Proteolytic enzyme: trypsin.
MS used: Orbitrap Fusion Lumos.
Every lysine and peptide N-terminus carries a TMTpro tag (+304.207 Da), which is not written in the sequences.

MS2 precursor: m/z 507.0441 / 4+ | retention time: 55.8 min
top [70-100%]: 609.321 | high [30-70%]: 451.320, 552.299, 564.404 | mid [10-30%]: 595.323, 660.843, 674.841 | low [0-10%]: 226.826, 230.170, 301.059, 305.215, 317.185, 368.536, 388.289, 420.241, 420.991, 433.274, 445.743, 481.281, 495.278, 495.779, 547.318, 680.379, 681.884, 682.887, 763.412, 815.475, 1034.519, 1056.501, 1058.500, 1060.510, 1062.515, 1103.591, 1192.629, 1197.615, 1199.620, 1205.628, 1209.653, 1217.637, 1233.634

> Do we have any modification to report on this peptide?
No, there is none to report.

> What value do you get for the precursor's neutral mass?
Mass (neutral) 2024.147 Da, computed as (m/z − 1.00728) × 4.

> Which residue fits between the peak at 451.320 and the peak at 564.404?
A residue mass of 113.084, that of leucine or isoleucine (L/I), matches the observed gap of 113.084.

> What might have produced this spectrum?
HRYEVNNMLLK
How sure: 0.99

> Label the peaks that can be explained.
{"b7(2+)": 609.32, "y1": 451.32, "y2": 564.40, "b6(2+)": 552.30, "b8(2+)": 674.84, "b4(2+)": 445.74, "b5(2+) M+1": 495.78, "whole tag": 305.22, "b5(2+)": 495.28, "b7": 1217.64, "b6": 1103.59, "b6(3+)": 368.54, "b7-18": 1199.62}

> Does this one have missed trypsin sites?
1, located after R2.

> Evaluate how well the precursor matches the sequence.
m/z calculated: 507.0444. Resulting error: -0.7 ppm.